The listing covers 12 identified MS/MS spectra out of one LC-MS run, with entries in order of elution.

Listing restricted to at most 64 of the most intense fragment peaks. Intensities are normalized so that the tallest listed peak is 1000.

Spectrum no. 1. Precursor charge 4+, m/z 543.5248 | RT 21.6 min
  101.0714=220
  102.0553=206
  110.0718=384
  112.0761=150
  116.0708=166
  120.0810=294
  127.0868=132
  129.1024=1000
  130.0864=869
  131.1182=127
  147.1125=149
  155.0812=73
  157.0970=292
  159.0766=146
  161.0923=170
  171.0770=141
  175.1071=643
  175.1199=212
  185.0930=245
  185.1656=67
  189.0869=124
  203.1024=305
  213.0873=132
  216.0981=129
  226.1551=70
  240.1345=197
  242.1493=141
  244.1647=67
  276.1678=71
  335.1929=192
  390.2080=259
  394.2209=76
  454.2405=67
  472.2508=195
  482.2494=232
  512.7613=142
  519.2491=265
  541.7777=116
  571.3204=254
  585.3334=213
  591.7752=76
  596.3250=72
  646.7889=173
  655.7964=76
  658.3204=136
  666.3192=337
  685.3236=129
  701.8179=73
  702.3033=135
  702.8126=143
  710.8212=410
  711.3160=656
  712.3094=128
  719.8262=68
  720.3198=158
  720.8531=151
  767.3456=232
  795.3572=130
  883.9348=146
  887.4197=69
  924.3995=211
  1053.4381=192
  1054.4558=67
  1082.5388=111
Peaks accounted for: y1 147.1125, y3 335.1929, y4 472.2508, y5 585.3334, y10 1082.5388, y10++ 541.7777, y16++ 883.9348, b2 203.1024, y1-H2O 129.1024, y1-NH3 130.0864, y4-H2O 454.2405, b2-H2O 185.0930, a2 175.1071, imm. Q 101.0714, imm. E 102.0553, imm. H 110.0718
Best match: TTTTSTRPDQPDGEVLHTSK - 0.90
Elemental formula: C89H147N27O36
Precursor error: +9.1 ppm
Observed mass: 2170.070 Da

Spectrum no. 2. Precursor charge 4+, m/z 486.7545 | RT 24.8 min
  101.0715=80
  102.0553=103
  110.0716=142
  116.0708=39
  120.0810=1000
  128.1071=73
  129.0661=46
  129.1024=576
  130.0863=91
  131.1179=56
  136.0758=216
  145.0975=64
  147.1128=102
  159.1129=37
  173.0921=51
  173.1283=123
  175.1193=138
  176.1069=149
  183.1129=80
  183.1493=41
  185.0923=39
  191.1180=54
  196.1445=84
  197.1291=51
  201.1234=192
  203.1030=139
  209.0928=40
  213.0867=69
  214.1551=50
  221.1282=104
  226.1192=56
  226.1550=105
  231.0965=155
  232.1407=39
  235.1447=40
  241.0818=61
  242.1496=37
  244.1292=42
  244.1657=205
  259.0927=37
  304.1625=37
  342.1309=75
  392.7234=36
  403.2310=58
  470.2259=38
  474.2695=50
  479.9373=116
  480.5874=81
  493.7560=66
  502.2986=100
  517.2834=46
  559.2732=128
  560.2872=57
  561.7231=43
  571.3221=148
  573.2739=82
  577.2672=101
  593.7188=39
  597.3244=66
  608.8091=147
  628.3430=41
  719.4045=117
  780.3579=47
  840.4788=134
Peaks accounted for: y1 147.1128, y2 244.1657, y7 840.4788, y12++ 719.4045, y12+++ 479.9373, y1-H2O 129.1024, y1-NH3 130.0863, y2-H2O 226.1550, y4-H2O++ 242.1496, a2 221.1282, internal PED 342.1309, internal PEDK 470.2259, internal PLEEK 597.3244, imm. E 102.0553, imm. F 120.0810
Best match: FTEEPEDKKPLEEKPK - 0.90
Elemental formula: C87H138N20O30
Precursor error: +0.1 ppm
Observed mass: 1942.989 Da

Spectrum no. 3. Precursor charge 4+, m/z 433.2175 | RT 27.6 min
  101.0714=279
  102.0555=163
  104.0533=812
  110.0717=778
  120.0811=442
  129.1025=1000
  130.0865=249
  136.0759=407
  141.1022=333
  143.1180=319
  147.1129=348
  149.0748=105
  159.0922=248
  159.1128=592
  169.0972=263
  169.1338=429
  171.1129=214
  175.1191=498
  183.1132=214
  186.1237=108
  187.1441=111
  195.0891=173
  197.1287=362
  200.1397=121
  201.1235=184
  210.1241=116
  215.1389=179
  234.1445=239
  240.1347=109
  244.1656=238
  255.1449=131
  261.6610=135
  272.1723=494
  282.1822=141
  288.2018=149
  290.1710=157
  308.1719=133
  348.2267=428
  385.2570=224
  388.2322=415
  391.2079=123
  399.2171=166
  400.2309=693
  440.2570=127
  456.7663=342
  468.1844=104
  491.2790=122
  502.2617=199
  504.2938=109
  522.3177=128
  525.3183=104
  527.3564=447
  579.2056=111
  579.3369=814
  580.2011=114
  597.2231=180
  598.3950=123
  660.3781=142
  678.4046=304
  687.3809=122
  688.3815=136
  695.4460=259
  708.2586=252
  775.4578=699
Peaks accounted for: y1 175.1191, y2 272.1723, y3 385.2570, y4 522.3177, y4++ 261.6610, y5 579.3369, y5++ 290.1710, y6 678.4046, y7 775.4578, y7++ 388.2322, y2-NH3 255.1449, internal GHI 308.1719, internal PVGH 391.2079, internal HSDQ 468.1844, internal PVGHI 504.2938, imm. Q 101.0714, imm. E 102.0555, imm. M 104.0533, imm. H 110.0717
Best match: MQEHSDQVPVGHIPR - 0.99
Elemental formula: C73H116N24O23S
Precursor error: +2.5 ppm
Observed mass: 1728.841 Da

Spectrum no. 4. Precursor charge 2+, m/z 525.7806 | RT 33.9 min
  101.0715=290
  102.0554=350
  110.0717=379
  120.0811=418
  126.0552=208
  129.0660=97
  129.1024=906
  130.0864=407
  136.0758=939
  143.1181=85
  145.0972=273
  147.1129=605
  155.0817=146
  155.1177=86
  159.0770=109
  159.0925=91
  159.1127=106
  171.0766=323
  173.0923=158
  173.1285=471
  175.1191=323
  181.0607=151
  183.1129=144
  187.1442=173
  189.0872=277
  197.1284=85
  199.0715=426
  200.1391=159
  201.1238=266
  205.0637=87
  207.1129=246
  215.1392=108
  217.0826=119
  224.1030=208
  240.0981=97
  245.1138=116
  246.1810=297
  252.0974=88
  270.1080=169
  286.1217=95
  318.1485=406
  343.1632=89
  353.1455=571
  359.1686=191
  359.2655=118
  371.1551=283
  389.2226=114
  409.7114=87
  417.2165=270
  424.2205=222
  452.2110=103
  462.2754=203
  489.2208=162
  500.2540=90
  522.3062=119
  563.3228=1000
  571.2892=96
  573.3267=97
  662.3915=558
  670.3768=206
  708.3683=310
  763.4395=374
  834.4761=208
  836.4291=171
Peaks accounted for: y1 175.1191, y4 522.3062, y6 708.3683, y7 836.4291, b2 215.1392, y7-H2O++ 409.7114, b2-H2O 197.1284, a2 187.1442, imm. Q 101.0715, imm. E 102.0554, imm. F 120.0811
Best match: LTQGESFLR - 0.90
Elemental formula: C46H75N13O15
Precursor error: -3.7 ppm
Observed mass: 1049.547 Da

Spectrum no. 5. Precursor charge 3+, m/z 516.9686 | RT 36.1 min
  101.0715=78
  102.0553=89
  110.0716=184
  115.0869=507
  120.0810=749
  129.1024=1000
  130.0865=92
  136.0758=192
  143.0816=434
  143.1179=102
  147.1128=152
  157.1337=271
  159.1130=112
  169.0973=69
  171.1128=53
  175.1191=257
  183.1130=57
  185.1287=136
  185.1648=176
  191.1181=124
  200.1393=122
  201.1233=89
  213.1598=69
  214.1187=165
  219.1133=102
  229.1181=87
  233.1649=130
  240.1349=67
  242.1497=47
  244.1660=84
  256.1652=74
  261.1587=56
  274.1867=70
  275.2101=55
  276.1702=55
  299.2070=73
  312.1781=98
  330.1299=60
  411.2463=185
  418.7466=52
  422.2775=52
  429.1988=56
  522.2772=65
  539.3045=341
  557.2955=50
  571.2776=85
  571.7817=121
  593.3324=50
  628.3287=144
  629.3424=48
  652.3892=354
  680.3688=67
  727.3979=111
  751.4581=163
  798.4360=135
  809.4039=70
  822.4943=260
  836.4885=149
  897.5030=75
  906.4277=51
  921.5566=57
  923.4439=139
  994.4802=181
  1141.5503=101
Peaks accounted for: y1 175.1191, y2 312.1781, y3 411.2463, y4 539.3045, y5 652.3892, y6 751.4581, y7 822.4943, y8 921.5566, b2 200.1393, b3 299.2070, b5 557.2955, b6 628.3287, b7 727.3979, b8 798.4360, b9 897.5030, y4-NH3 522.2772, b2-NH3 183.1130, internal AVA 242.1497, internal EEA 330.1299, internal VEEA 429.1988, imm. Q 101.0715, imm. E 102.0553, imm. H 110.0716
Best match: AKVEEAVAVLQVHR - 0.99
Elemental formula: C68H117N21O20
Precursor error: +3.6 ppm
Observed mass: 1547.884 Da

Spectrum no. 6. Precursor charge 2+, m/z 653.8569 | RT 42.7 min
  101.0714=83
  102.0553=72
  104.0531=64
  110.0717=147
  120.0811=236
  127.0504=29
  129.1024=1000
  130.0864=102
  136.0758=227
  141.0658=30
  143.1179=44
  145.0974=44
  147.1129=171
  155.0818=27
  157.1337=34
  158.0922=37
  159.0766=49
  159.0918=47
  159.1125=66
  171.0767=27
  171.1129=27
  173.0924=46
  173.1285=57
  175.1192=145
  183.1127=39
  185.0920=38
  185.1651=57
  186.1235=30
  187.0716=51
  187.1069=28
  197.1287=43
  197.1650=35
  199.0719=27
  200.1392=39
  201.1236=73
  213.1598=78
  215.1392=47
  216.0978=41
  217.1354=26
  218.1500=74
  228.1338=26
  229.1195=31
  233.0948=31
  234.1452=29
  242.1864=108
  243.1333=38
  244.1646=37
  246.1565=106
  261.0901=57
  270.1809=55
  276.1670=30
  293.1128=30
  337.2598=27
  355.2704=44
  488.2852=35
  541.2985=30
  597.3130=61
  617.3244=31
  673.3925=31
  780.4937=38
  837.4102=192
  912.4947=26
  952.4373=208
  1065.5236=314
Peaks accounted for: y1 175.1192, y2 246.1565, y4 488.2852, y5 617.3244, y7 837.4102, y8 952.4373, y9 1065.5236, y10++ 597.3130, b2 242.1864, b3 355.2704, y1-NH3 158.0922, b3-H2O 337.2598, imm. E 102.0553, imm. Y 136.0758
Best match: LKLDGYELEAR - 0.99
Elemental formula: C58H95N15O19
Precursor error: +4.9 ppm
Observed mass: 1305.699 Da

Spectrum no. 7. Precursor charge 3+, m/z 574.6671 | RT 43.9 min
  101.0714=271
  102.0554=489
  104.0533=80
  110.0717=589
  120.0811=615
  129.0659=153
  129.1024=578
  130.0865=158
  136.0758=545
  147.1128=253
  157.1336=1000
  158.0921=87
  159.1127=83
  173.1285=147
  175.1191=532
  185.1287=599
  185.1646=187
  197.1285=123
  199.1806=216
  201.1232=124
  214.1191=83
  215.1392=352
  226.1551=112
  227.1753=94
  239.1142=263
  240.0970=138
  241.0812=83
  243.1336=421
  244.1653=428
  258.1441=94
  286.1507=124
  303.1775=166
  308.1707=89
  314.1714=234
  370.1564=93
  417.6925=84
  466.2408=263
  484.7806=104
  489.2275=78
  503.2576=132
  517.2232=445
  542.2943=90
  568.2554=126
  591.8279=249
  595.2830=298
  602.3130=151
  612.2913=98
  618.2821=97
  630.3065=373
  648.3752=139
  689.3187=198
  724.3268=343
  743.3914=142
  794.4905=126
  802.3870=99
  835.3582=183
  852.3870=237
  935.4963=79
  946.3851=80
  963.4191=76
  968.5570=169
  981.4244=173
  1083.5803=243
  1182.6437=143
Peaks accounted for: y1 147.1128, y2 244.1653, y7 794.4905, y9 968.5570, y9++ 484.7806, y10 1083.5803, y10++ 542.2943, y11 1182.6437, y11++ 591.8279, y12++ 648.3752, b2 185.1287, b3 314.1714, y1-H2O 129.1024, y1-NH3 130.0865, y2-H2O 226.1551, a2 157.1336, imm. E 102.0554
Best match: ALELIVDSSPRPVTPK - 0.99
Elemental formula: C77H132N20O24
Precursor error: +4.1 ppm
Observed mass: 1720.979 Da

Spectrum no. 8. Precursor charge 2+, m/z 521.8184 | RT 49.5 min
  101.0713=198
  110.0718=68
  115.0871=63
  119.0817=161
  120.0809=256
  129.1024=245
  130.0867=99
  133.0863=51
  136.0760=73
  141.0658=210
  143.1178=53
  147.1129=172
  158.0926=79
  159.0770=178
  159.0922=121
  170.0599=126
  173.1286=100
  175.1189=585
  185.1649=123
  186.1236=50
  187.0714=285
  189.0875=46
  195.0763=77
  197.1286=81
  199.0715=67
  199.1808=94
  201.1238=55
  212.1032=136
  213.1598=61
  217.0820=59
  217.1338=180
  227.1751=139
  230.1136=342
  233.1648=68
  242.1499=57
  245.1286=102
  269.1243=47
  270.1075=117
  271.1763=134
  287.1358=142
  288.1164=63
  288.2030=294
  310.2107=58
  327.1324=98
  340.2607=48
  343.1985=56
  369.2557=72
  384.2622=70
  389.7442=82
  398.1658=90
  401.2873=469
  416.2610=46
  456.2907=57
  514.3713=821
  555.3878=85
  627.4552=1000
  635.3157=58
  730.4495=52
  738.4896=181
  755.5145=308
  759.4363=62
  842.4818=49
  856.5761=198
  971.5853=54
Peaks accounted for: y1 175.1189, y2 288.2030, y3 401.2873, y4 514.3713, y5 627.4552, y6 755.5145, y8 971.5853, b2 187.0714, b3 288.1164, y1-NH3 158.0926, y2-NH3 271.1763, y3-NH3 384.2622, y6-NH3 738.4896, b3-H2O 270.1075, b4-H2O 398.1658, a2 159.0770, internal DT-CO 189.0875, internal DT-H2O 199.0715, internal LL-CO 199.1808, internal TQ-H2O 212.1032, internal DT 217.0820, internal LL 227.1751, internal TQ 230.1136, internal QL 242.1499, internal LLL 340.2607, internal TQL 343.1985, imm. Q 101.0713
Best match: ADTQLLLLR - 0.99
Elemental formula: C46H83N13O14
Precursor error: +3.8 ppm
Observed mass: 1041.622 Da

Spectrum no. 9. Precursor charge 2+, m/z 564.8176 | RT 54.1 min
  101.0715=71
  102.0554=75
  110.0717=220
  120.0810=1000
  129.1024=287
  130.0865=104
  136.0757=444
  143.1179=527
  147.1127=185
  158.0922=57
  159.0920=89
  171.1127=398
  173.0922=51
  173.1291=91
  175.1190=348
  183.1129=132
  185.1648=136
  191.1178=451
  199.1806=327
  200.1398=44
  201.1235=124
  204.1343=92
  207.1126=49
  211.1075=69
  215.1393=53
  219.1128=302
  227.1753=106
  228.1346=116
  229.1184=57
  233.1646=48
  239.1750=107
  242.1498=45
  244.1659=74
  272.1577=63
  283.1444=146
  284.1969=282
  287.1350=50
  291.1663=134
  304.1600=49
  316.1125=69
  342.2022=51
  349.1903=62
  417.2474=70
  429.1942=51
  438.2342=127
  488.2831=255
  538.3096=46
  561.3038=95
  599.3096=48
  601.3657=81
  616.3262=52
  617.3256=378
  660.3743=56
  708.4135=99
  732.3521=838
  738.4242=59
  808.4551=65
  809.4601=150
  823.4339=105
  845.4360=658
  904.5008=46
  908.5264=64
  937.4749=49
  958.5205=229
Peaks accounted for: y1 175.1190, y2 304.1600, y3 417.2474, y4 488.2831, y5 617.3256, y6 732.3521, y7 845.4360, y8 958.5205, b2 171.1127, b3 284.1969, y1-NH3 158.0922, y2-NH3 287.1350, y5-H2O 599.3096, a2 143.1179, internal DEA 316.1125, internal LLD 342.2022, imm. E 102.0554
Best match: GLLLDEALER - 0.99
Elemental formula: C49H85N13O17
Precursor error: +1.8 ppm
Observed mass: 1127.621 Da

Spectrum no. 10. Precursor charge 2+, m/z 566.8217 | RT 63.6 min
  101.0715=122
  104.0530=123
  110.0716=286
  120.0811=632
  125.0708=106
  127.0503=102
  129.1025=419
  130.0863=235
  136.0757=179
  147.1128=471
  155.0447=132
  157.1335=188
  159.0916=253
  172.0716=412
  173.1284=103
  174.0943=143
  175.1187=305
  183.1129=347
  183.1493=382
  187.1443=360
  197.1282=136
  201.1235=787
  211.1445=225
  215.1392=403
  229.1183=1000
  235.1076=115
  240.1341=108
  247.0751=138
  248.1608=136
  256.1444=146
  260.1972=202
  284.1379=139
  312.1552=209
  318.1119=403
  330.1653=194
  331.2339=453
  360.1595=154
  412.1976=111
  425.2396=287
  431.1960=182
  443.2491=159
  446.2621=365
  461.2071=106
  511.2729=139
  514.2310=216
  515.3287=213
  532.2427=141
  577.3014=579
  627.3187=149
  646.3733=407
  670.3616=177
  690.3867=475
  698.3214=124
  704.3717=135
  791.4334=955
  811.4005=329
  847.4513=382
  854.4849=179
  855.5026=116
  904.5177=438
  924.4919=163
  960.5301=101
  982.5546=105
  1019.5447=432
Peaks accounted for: y1 147.1128, y2 260.1972, y3 331.2339, y4 446.2621, y5 577.3014, y6 690.3867, y7 791.4334, y8 904.5177, y9 1019.5447, b2 229.1183, b4 443.2491, y1-H2O 129.1025, y1-NH3 130.0863, b4-H2O 425.2396, a2 201.1235, internal DIT-H2O 312.1552, internal MDA 318.1119, internal DIT 330.1653, internal IMD 360.1595, internal IMDA 431.1960, internal TIMD 461.2071, imm. M 104.0530
Best match: IDITIMDALK - 0.99
Elemental formula: C50H89N11O16S
Precursor error: +7.0 ppm
Observed mass: 1131.629 Da

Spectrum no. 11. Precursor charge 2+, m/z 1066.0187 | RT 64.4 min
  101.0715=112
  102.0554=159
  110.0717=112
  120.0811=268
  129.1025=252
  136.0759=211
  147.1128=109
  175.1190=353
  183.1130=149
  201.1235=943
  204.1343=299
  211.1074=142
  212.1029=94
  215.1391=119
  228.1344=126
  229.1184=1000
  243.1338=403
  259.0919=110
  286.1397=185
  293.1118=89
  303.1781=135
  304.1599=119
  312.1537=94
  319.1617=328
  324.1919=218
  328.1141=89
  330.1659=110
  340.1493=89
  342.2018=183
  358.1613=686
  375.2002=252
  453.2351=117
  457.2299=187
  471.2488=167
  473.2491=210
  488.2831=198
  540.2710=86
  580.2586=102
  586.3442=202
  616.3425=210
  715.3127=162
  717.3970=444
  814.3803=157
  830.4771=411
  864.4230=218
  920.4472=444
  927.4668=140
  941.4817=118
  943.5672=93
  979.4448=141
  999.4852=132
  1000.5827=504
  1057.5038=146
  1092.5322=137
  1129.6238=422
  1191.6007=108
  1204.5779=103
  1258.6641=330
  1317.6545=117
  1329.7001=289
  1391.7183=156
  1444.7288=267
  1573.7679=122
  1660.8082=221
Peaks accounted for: y1 175.1190, y2 304.1599, y3 375.2002, y4 488.2831, y5 616.3425, y6 717.3970, y7 830.4771, y8 943.5672, y9 1000.5827, y10 1129.6238, y11 1258.6641, y12 1329.7001, y13 1444.7288, y14 1573.7679, y15 1660.8082, b2 229.1184, b3 342.2018, b4 471.2488, b2-H2O 211.1074, b3-H2O 324.1919, b4-H2O 453.2351, b5-H2O 540.2710, a1 102.0554, a2 201.1235, parent-NH3++ 1057.5038, internal LT 215.1391, internal LE 243.1338, internal EE 259.0919, internal LES-H2O 312.1537, internal LES 330.1659, imm. Q 101.0715
Best match: EVLESEDAEEGLLTQLAER - 0.90
Elemental formula: C89H147N23O37
Precursor error: -4.7 ppm
Observed mass: 2130.023 Da

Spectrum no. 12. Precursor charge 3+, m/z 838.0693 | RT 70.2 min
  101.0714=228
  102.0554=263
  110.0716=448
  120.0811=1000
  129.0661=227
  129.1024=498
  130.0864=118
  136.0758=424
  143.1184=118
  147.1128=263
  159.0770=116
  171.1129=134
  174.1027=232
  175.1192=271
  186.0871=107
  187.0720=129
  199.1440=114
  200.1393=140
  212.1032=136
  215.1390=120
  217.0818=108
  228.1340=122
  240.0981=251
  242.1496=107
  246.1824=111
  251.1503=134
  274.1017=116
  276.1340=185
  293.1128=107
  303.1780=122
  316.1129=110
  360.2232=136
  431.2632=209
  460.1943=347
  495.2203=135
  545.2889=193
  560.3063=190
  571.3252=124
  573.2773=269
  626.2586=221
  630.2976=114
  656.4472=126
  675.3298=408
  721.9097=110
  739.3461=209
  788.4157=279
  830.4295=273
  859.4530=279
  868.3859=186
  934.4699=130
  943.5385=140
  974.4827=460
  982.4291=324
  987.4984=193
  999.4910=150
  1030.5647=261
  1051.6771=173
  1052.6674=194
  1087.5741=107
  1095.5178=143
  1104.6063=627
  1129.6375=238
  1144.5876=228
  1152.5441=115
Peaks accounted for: y1 147.1128, y2 246.1824, y3 360.2232, y4 431.2632, y5 560.3063, y6 675.3298, y7 788.4157, y8 859.4530, y9 974.4827, y10 1087.5741, y11 1144.5876, b4 495.2203, b5 626.2586, b6 739.3461, b7 868.3859, b8 982.4291, b9 1095.5178, b10 1152.5441, y1-H2O 129.1024, y1-NH3 130.0864, a1 102.0554, a2 215.1390, internal GSE 274.1017, internal DEA 316.1129, imm. H 110.0716
Best match: EIHDMLENLGSEGLDALDEANVK - 0.99
Elemental formula: C105H170N28O41S
Precursor error: +2.5 ppm
Observed mass: 2511.186 Da

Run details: The sample is from Drosophila melanogaster. The digesting enzyme was trypsin. Measured on Q Exactive HF (HCD).